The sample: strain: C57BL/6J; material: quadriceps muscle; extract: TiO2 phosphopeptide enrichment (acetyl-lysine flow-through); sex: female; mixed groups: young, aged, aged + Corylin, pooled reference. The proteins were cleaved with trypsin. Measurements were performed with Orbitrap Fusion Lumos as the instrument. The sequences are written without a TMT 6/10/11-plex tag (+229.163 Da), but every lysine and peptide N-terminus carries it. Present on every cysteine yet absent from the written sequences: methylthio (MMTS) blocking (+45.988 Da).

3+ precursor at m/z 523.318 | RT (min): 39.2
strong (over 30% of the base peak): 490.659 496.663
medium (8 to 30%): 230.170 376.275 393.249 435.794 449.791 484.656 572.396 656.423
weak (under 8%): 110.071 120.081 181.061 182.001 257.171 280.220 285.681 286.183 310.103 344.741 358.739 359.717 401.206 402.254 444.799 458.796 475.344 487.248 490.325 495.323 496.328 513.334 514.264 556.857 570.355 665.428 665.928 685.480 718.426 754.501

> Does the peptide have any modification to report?
Yes, as follows: phosphorylation on S3.

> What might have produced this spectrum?
KES[+79.9663]LPVK
How sure: 0.99
Could also be: none found

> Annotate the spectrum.
230.170 is intact tag, 358.739 is b(2)++, 376.275 is y(1), 393.249 is b(3)-H3PO4++, 449.791 is b(4)-H3PO4++, 475.344 is y(2), 490.659 is precursor-H3PO4+++, 572.396 is y(3), 685.480 is y(4), 754.501 is y(5)-H3PO4

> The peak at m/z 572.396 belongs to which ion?
What appears at m/z 572.396 is y(3), namely the last 3 residues (PVK), charge 1+.

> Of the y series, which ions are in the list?
y1, y2, y3 and y4.

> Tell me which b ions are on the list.
b2.